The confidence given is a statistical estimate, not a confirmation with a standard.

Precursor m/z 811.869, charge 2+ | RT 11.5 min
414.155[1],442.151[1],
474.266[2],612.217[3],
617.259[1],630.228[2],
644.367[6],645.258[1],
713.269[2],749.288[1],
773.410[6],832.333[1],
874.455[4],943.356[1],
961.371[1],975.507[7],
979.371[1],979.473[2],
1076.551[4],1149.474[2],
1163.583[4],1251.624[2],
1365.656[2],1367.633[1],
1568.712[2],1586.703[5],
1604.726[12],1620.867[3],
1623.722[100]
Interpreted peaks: 474.266 [y5]; 644.367 [y7 +GL]; 773.410 [y8 +E]; 874.455 [y9 +T]; 975.507 [y10 +T]; 1076.551 [y11 +T]; 1163.583 [y12 +S]; 1365.656 [y14 +DS]; 749.288 [b7]; 979.371 [b9 +TE]; 1149.474 [b11 +GL]; 442.151 [b4-H2O]; 630.228 [b6-H2O]; 832.333 [b8-H2O]; 961.371 [b9-H2O]
Leading candidate: EQDSSTTTEGLGAAQK - secure
Modified residues: none
Bond coverage: 8 of 15
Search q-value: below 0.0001
Protein: HECT-type E3 ubiquitin transferase (PDIGIT_LOCUS1525, A0A9W4XKK0)
Residues: 3441-3456
Taxon: Periconia digitata

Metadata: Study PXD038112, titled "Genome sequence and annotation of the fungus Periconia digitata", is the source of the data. The sample was obtained from Periconia digitata. Experimental condition: strain: Y3 (CNCM I-4278); material: mycelium. Digestion of the proteins employed trypsin. Spectra were acquired on timsTOF Pro.